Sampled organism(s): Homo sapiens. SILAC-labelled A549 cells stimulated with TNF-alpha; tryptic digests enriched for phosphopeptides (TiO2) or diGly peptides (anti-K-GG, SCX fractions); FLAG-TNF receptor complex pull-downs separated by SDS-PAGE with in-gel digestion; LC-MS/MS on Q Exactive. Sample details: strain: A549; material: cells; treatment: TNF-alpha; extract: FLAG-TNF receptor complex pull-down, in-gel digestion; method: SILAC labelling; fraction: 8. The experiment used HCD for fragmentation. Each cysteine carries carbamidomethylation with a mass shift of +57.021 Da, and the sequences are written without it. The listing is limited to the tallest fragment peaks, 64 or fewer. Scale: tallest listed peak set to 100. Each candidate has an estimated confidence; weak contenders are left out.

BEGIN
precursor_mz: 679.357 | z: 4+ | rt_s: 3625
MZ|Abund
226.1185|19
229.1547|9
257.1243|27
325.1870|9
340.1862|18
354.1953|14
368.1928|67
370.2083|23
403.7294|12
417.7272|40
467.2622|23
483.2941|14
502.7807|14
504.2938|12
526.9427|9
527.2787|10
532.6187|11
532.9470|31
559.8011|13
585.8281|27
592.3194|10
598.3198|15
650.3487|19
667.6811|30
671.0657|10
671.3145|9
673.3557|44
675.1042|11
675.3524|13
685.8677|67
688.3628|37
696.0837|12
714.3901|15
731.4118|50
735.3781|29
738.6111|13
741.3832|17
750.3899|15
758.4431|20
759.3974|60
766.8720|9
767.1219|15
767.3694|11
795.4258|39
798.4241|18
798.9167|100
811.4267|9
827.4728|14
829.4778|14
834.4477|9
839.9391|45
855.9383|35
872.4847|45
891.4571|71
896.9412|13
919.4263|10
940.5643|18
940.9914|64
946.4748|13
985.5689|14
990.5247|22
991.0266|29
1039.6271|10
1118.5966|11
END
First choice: SDKPVAHVVANPQ(deam)AEGQLQWLNRR
Probability correct: 0.99
Runners-up: none
Modifications: deamidation on Q13; Molecular formula: C118H188N38O36; Theoretical neutral mass: 2713.4048 Da; Matched intensity: 58%; Bonds covered: 14 of 23; From protein: Tumor necrosis factor (TNF, P01375); Taxon: Homo sapiens; Precursor neutral mass: 2713.399 Da; Residues the ladder does not order: S1-K3, P4-V5, G16-Q17, Q19-R24
Peak annotations:
| m/z | ion |
|---|---|
| 368.1928 | b7++ |
| 370.2083 | int. QLQ |
| 417.7272 | b8++ |
| 467.2622 | b9++ |
| 502.7807 | b10++ |
| 504.2938 | int. PVAHV |
| 527.2787 | b5+ |
| 532.9470 | y13+++ |
| 559.8011 | b11++ |
| 585.8281 | y9++ |
| 598.3198 | b6+ |
| 650.3487 | y10++ |
| 675.1042 | parent-NH3++++ |
| 675.3524 | parent-NH3++++ isotope |
| 685.8677 | y11++ |
| 735.3781 | b7+ |
| 741.3832 | y12-H2O++ |
| 750.3899 | y12++ |
| 795.4258 | y21+++ |
| 798.9167 | y13++ |
| 834.4477 | b8+ |
| 855.9383 | y14++ |
| 872.4847 | y6+ |
| 891.4571 | y15++ |
| 940.9914 | y16++ |
| 985.5689 | y7+ |
| 990.5247 | y17++ |
| 991.0266 | y17++ isotope |
| 1118.5966 | b11+ |